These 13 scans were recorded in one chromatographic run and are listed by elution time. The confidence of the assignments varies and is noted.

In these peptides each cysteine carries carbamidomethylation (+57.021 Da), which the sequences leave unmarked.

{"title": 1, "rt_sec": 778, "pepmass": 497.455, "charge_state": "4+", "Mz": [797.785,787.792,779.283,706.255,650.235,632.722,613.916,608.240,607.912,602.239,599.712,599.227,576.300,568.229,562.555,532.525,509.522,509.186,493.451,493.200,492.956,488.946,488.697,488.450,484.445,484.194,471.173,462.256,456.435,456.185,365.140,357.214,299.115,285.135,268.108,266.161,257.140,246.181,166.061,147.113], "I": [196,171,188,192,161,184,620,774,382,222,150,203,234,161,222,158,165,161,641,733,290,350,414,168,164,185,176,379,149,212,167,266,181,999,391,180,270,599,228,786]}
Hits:
  FHKEETNENEDNSEVK with a calcium ion in place of two protons (+37.947 Da); the site is not settled, 90%
From protein: Phosphoglycerate kinase (GL50803_0090872, A8BGV6)
Explained peaks: {"b2": 285.135, "y1": 147.113, "prec-17^4": 493.200, "prec-17^4 M+1": 493.451, "y15^3": 613.916, "y2": 246.181, "y4": 462.256, "prec-18^4": 492.956, "a2": 257.140, "y3-18": 357.214, "y5": 576.300, "b13-18^2": 797.785, "b11^2": 706.255, "y13-17^2": 779.283, "internal HK": 266.161, "b11^3": 471.173, "y13^2": 787.792, "y6^2": 365.140, "b12^3 M+1": 509.522, "y11-17^2": 650.235, "b12^3": 509.186, "y14^3": 568.229, "y10-17^2": 599.712}

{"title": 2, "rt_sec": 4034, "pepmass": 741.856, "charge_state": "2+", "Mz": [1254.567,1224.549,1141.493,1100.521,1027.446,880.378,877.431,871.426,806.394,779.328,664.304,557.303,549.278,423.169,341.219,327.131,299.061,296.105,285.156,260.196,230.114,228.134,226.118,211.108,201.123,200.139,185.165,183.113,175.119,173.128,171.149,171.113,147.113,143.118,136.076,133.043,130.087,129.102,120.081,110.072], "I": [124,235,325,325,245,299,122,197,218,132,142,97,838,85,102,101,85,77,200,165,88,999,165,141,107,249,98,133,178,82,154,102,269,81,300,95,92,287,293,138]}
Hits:
  ININFTDDPNYR at M+1, 99%
Bonds covered: 8 of 11
From protein: Eukaryotic translation initiation factor 5 (GL50803_0015538, A8B4T4)
Residues the ladder does not order: I1-N2, P9-Y11
Explained peaks: {"b2": 228.134, "y4": 549.278, "y9": 1141.493, "imm. Y": 136.076, "y7": 880.378, "imm. F": 120.081, "a2": 200.139, "y8": 1027.446, "y1": 175.119, "y5": 664.304, "b2-17": 211.108, "y6": 779.328, "y10": 1254.567, "b3": 341.219, "internal DPN": 327.131}

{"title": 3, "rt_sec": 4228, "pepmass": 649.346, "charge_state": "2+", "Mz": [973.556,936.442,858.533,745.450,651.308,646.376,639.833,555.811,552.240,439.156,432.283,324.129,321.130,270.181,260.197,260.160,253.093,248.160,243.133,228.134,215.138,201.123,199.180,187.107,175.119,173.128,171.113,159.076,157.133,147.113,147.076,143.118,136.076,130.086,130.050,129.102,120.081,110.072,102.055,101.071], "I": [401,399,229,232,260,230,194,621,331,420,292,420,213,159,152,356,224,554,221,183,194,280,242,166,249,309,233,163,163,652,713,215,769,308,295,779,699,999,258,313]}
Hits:
  DAHDLVVDALTK at M+1, 99%
Bonds covered: 9 of 11
From protein: Ankyrin repeat protein 1 (GL50803_0088369, A8BPT8)
Residues the ladder does not order: D1-A2, V7-D8
Explained peaks: {"imm. H": 110.072, "y1-18": 129.102, "y1": 147.113, "y10^2": 555.811, "y2": 248.160, "b4": 439.156, "b3": 324.129, "y9": 973.556, "b9": 936.442, "b5": 552.240, "y1-17": 130.086, "y4": 432.283, "b6": 651.308, "y7": 745.450, "y6": 646.376, "y8": 858.533, "internal HD": 253.093, "prec-18^2": 639.833, "internal LT": 215.138, "a2": 159.076}

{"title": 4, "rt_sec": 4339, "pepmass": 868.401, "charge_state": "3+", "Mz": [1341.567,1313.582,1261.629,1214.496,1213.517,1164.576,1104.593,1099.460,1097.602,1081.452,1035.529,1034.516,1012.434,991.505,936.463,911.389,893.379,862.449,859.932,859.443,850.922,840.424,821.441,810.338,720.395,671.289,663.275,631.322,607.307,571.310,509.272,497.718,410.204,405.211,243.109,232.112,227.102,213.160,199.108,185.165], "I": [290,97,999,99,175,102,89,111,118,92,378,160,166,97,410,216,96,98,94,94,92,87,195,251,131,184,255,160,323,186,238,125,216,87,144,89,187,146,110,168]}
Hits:
  RDEFDFTTSNQPEVDTITTTER at M+1, 99%
Bonds covered: 14 of 21
From protein: Uncharacterized protein (GL50803_0016998, A8BJP4)
Residues the ladder does not order: R1-D5, T20-R22
Explained peaks: {"y11": 1261.629, "y8": 936.463, "y9": 1035.529, "y5": 607.307, "b11": 1341.567, "b5": 663.275, "b6": 810.338, "y9-18^2": 509.272, "b7": 911.389, "y7": 821.441, "internal PE": 227.102, "b11^2": 671.289, "b10": 1213.517, "b8": 1012.434, "y11^2": 631.322, "internal NQ": 243.109, "y6": 720.395, "b8-18^2": 497.718, "b9": 1099.460, "internal PE-28": 199.108, "y10": 1164.576, "a11": 1313.582, "b7-18": 893.379, "b9-18": 1081.452, "y3": 405.211}

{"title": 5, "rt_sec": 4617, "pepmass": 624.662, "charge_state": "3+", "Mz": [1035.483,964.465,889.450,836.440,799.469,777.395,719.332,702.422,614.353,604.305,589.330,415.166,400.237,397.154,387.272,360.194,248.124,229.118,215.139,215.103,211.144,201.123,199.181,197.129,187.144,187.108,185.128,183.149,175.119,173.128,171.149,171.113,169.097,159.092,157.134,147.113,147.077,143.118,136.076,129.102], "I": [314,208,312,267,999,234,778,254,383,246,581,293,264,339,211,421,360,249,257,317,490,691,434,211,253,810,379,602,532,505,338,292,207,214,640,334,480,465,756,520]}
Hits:
  DVLNHYTQTPLSDIVR at M+1, 90%
Bonds covered: 5 of 15
From protein: CFAP65-like ninth Ig-like domain-containing protein (GL50803_009134, A8BH74)
Residues the ladder does not order: D1-V2, L3-T9, P10-L11, S12-D13, I14-V15
Explained peaks: {"y7": 799.469, "a2": 187.108, "imm. Y": 136.076, "y5": 589.330, "y1": 175.119, "b2": 215.103, "y7^2": 400.237, "y3": 387.272}

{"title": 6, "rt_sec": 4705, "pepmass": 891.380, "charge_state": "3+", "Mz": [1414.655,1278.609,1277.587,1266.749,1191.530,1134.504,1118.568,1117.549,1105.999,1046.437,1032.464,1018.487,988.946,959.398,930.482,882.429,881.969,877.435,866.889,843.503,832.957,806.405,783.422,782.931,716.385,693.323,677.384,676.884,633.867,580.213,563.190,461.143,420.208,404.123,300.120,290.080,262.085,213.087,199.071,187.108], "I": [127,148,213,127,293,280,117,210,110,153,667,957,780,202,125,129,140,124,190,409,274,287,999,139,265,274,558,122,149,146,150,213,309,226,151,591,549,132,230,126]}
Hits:
  CENGFSPFGSSSHCVPDICITGDK at M+1, 99%
Bonds covered: 13 of 23
From protein: Tenascin-like protein (GL50803_0014573, A8BMN6)
Residues the ladder does not order: C1-E2, P7-F8, G9-S12, P16-D17, C19-I20, T21-K24
Explained peaks: {"y9": 1018.487, "y18^2": 988.946, "y19^2": 1032.464, "b2": 290.080, "a2": 262.085, "y4": 420.208, "y22^2": 1191.530, "y7": 806.405, "y21^2": 1134.504, "y6": 693.323, "b3": 404.123, "b4": 461.143, "y11": 1277.587, "y10": 1117.549, "y16^2": 866.889, "internal PD": 213.087, "y12": 1414.655, "y20^2": 1105.999}

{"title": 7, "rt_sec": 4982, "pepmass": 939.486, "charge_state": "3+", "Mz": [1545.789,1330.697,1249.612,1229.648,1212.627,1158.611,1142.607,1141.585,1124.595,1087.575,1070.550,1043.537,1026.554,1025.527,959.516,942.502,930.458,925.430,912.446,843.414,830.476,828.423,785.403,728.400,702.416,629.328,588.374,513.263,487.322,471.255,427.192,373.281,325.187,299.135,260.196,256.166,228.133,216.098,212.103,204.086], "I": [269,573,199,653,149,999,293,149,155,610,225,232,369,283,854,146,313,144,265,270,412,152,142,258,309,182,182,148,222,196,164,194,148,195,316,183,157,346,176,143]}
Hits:
  LAASQSAVDSLVQSQTAAQEQNTNLLK at M+1, 99%
Bonds covered: 20 of 26
From protein: Ankyrin repeat protein 3 (GL50803_004383, A8BPT7)
Residues the ladder does not order: L1-A3, S4-Q5, S6-A7, S14-Q15, L26-K27
Explained peaks: {"y10": 1158.611, "y8": 959.516, "y11": 1229.648, "y9": 1087.575, "y12": 1330.697, "y7": 830.476, "internal SQ": 216.098, "y2": 260.196, "b10": 930.458, "y6": 702.416, "b12": 1142.607, "b11-18": 1025.527, "b9": 843.414, "y14": 1545.789, "b10-18": 912.446, "b8": 728.400, "b11": 1043.537, "y9-17": 1070.550, "y4": 487.322, "b5": 471.255, "y3": 373.281, "b3": 256.166, "b7": 629.328, "y5": 588.374, "internal VQ": 228.133, "b12-18": 1124.595, "y15-18^2": 828.423, "y10-17": 1141.585, "y11-17": 1212.627, "b4-18": 325.187}

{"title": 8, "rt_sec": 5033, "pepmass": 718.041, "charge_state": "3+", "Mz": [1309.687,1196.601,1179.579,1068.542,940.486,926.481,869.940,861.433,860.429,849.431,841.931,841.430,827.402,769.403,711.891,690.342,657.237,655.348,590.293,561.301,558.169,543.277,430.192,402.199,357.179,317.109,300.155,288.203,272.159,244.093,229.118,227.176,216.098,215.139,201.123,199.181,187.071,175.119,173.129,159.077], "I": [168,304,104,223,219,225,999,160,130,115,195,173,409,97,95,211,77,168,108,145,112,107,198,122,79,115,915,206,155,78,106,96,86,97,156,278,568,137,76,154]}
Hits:
  GELIGGSDIIQQLHESGELR at M+1, 99%
Bonds covered: 15 of 19
From protein: Glutaredoxin 5 (GL50803_002013, A8B7C1)
Residues the ladder does not order: G1-E2, G6-S7, S16-E18
Explained peaks: {"y16^2": 869.940, "b3": 300.155, "b2": 187.071, "y7": 827.402, "y10": 1196.601, "internal LI-28": 199.181, "y17^2": 926.481, "y9": 1068.542, "y8": 940.486, "y6": 690.342, "y2": 288.203, "y15^2 M+1": 841.931, "y15^2": 841.430, "y11": 1309.687, "y11^2": 655.348, "y16-17^2": 861.433, "internal DI-28": 201.123, "a3": 272.159, "a2": 159.077, "y5": 561.301, "y1": 175.119, "internal GGSD": 317.109, "y10-17^2": 590.293, "internal DI": 229.118, "y10-17": 1179.579, "y13^2": 769.403, "internal LI": 227.176, "y12^2": 711.891}

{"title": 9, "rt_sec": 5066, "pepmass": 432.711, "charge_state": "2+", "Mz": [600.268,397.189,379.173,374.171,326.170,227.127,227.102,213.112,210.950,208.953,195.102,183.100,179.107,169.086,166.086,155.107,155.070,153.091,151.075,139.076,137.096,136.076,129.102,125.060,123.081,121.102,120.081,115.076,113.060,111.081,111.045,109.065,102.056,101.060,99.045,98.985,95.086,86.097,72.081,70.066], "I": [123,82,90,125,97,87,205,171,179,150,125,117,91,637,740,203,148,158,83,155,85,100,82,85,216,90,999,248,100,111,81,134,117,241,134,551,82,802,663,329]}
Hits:
  FPEPEVF, 35%
  none of these, 65%
Explained peaks: {"imm. F": 120.081, "y1": 166.086, "imm. V": 72.081, "imm. P": 70.066, "b3": 374.171, "b5": 600.268, "imm. E": 102.056, "internal PEV": 326.170}

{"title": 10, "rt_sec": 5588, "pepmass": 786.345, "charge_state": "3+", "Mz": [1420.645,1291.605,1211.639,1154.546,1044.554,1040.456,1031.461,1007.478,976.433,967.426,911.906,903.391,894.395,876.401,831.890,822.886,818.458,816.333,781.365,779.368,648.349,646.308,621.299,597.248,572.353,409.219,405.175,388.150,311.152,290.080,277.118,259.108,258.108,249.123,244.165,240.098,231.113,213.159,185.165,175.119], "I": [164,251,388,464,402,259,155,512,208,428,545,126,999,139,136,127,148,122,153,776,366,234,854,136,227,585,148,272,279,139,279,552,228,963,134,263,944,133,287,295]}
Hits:
  EFEQCEIEHFIDGTPDSFR at M+1, 99%
Bonds covered: 12 of 18
From protein: glycine--tRNA ligase (GL50803_009011, A8BLK0)
Residues the ladder does not order: E1-F2, E3-Q4, E6-I7, G13-T14, P15-D16, S17-F18
Explained peaks: {"y8": 894.395, "a2": 249.123, "y5": 621.299, "y7": 779.368, "y3": 409.219, "b2-18": 259.108, "y15^2": 911.906, "y9": 1007.478, "y10": 1154.546, "y16-17^2": 967.426, "y1": 175.119, "b2": 277.118, "y5^2": 311.152, "b3-18": 388.150, "internal EQ-18": 240.098, "y17^2": 1040.456, "y11": 1291.605, "y11^2": 646.308, "internal EQ": 258.108, "y12": 1420.645, "y17-18^2": 1031.461, "internal FEQ": 405.175, "internal CE": 290.080, "y14^2": 831.890, "y14-18^2": 822.886, "y15-17^2": 903.391}

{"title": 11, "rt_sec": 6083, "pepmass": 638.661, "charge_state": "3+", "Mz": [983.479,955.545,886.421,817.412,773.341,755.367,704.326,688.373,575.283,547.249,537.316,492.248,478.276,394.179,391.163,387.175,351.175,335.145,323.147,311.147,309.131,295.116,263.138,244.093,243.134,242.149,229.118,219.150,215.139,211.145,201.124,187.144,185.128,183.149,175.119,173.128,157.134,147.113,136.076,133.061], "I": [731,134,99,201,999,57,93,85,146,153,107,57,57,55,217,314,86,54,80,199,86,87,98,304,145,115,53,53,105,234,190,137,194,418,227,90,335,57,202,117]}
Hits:
  DQFIALEIPLPEQEDR at M+1, 99%
Bonds covered: 10 of 15
From protein: V-type proton ATPase subunit a (GL50803_0018470, A8BGB4)
Residues the ladder does not order: D1-Q2, I4-A5, P11-E12, Q13-D15
Explained peaks: {"y6": 773.341, "y8": 983.479, "internal IP-28": 183.149, "internal IA-28": 157.134, "y6^2": 387.175, "b2": 244.093, "internal IP": 211.145, "y1": 175.119, "b3": 391.163, "b7": 817.412, "internal IA": 185.128, "y4": 547.249, "b5": 575.283, "internal LE": 243.134, "internal LE-28": 215.139, "y7": 886.421, "b6": 688.373, "y8^2": 492.248}

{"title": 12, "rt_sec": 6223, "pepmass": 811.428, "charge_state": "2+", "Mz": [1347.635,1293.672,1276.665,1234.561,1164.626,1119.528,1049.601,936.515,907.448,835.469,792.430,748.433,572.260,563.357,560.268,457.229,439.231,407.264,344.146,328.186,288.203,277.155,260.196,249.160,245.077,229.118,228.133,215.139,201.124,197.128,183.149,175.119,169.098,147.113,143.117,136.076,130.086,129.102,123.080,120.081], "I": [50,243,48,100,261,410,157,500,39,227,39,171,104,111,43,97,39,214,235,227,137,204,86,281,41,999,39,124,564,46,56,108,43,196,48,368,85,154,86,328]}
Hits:
  DLVEDITSGQGVFLK at M+1, 99%
Bonds covered: 11 of 14
From protein: Sec1 (GL50803_0015104, A0A644FC05)
Residues the ladder does not order: D1-L2, G9-Q10, G11-V12
Explained peaks: {"b2": 229.118, "a2": 201.124, "y9": 936.515, "imm. F": 120.081, "y11": 1164.626, "y12": 1293.672, "internal VED": 344.146, "b3": 328.186, "y8": 835.469, "y3": 407.264, "y1": 147.113, "y7": 748.433, "y10": 1049.601, "y1-18": 129.102, "internal IT": 215.139, "y5": 563.357, "b5": 572.260, "b4": 457.229, "y2": 260.196, "y1-17": 130.086, "internal IT-18": 197.128, "internal ED": 245.077}

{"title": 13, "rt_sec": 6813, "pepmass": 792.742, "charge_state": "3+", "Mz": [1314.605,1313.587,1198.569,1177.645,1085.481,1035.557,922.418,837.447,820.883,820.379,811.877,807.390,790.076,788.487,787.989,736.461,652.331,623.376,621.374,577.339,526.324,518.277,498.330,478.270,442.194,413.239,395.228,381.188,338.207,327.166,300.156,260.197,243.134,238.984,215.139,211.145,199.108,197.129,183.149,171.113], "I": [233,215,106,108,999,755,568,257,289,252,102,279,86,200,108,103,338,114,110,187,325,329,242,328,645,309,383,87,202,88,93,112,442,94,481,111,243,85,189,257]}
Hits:
  ELLGLPLPTQDIYDDDVSMIK at M+1, 99%
Bonds covered: 13 of 20
From protein: Ankyrin repeat protein 3 (GL50803_0012139, A8B9H1)
Residues the ladder does not order: E1-L2, L3-G4, P8-Q10, S18-M19, I20-K21
Explained peaks: {"y9": 1085.481, "internal PTQD": 442.194, "y8": 922.418, "a2": 215.139, "b2": 243.134, "b4-18": 395.228, "internal PLPTQD": 652.331, "y4": 478.270, "b5": 526.324, "b4": 413.239, "y14^2 M+1": 820.883, "y7": 807.390, "internal LG": 171.113, "y14^2": 820.379, "internal PT": 199.108, "a5": 498.330, "y11": 1313.587, "b3-18": 338.207, "internal LP-28": 183.149, "y5": 577.339, "b6": 623.376, "y2": 260.197, "internal LP": 211.145, "b11": 1177.645, "y10": 1198.569, "b7": 736.461, "internal PTQ": 327.166}

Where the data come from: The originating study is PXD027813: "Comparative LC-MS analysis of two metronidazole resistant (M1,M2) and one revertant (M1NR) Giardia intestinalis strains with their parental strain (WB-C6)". The sample was obtained from Giardia lamblia ATCC 50803. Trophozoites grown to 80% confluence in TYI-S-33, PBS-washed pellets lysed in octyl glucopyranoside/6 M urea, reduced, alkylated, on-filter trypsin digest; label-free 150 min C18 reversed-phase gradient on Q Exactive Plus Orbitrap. Conditions of this sample: material: trophozoite cells; medium: TYI-S-33; strain: WB-C6; genotype: parental, metronidazole sensitive. Digestion enzyme: trypsin. Spectra were acquired by HCD fragmentation; the instrument was Q Exactive Plus.